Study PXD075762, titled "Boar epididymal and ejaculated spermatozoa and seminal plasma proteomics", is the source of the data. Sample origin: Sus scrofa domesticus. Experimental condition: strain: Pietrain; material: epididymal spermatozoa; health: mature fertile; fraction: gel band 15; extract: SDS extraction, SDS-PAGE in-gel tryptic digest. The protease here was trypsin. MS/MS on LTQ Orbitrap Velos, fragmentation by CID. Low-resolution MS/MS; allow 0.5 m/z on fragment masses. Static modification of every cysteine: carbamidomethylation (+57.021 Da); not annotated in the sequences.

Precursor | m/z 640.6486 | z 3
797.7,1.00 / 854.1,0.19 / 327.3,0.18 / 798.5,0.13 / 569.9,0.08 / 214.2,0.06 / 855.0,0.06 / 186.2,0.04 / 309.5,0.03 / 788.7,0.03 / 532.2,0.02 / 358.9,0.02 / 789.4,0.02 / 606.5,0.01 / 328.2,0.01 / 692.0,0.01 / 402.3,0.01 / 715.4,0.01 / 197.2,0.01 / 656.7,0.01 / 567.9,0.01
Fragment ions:
ion	m/z
a2	186.2
b2	214.2
y3 or b3	327.3
y15^3	569.9
b14^2 or y14^2	797.7
y15^2	854.1
Likeliest peptide: NVIPDASKYCGPYKPPN
Probability correct: 90%
Alternative assignments: n/a
Precursor error: -0.4 ppm | Backbone bonds with an ion: 1 of 16